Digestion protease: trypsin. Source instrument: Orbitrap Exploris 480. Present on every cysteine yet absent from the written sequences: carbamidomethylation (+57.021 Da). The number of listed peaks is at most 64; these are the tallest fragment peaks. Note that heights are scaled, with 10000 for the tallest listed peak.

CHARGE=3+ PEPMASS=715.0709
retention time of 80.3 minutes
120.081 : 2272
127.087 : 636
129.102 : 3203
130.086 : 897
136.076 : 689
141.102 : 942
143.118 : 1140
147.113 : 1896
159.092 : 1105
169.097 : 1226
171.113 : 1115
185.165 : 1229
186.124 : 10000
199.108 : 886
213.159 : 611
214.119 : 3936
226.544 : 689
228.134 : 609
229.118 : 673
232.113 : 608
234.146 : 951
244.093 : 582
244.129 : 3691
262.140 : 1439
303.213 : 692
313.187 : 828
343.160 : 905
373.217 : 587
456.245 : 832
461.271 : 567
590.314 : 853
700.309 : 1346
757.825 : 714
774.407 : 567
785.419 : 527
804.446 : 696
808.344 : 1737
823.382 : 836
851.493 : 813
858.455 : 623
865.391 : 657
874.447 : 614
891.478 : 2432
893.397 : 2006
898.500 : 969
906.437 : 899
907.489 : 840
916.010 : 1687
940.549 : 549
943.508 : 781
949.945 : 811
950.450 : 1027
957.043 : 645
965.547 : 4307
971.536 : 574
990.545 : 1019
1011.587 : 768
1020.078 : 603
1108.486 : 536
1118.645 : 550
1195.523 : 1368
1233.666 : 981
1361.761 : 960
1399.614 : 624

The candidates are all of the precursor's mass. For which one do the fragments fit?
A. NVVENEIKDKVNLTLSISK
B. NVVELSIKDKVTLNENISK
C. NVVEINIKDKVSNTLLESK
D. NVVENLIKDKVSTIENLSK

The answer is D. Totals of matched b and y ions: 7 for A, 9 for B, 13 for C and 15 for D.

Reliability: 99%
Peak assignments: 147.113 (y1 +K), 234.146 (y2 +S), 461.271 (y4 +NL), 590.314 (y5 +E), 804.446 (y7 +TI), 891.478 (y8 +S), 990.545 (y9 +V), 1118.645 (y10 +K), 1233.666 (y11 +D), 1361.761 (y12 +K), 851.493 (y15²⁺ +NLI), 916.010 (y16²⁺ +E), 965.547 (y17²⁺ +V), 214.119 (b2 +NV), 313.187 (b3 +V), 129.102 (y1-H2O), 130.086 (y1-NH3), 874.447 (y8-NH3), 186.124 (a2), 228.134 (int. NL), 229.118 (int. VE), 244.093 (int. EN), 343.160 (int. VEN), 456.245 (int. VENL)
Probably co-isolated: SGVLGLTDGFSSDMRDIEDK, 3+, precursor 714.67. Ions: 244.129 (b3), 262.140 (y2), 906.437 (y7), 1195.523 (y10), 1399.614 (y12)